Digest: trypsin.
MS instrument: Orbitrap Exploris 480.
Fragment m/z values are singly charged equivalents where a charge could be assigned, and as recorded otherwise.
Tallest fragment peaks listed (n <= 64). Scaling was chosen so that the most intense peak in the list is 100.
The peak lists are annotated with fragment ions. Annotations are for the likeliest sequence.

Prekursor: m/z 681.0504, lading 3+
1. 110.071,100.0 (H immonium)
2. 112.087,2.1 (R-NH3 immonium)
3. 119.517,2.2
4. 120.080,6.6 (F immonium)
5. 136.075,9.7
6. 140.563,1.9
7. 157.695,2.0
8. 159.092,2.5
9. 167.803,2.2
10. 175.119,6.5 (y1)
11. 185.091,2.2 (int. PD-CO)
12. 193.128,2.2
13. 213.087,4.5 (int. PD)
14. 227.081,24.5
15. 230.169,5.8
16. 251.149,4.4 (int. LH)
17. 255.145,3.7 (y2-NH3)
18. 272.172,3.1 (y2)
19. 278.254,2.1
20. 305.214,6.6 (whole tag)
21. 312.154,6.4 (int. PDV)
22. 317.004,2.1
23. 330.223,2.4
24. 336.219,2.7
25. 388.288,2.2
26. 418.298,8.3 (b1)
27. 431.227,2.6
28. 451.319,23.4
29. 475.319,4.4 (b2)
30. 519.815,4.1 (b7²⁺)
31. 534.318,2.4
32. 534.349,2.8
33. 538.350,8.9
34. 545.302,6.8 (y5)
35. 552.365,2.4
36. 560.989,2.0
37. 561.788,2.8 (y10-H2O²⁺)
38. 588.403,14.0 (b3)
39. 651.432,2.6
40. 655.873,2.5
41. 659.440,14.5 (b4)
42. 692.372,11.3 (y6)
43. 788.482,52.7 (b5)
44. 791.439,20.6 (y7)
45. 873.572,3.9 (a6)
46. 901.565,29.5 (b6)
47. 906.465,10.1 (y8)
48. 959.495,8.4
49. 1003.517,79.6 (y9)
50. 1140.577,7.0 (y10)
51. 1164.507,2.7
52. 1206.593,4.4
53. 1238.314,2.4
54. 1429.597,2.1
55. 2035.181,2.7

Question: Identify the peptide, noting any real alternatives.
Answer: (tmtpro)-IGLAELHPDVFATTPR
Confidence in the match: confident
Close rivals: none found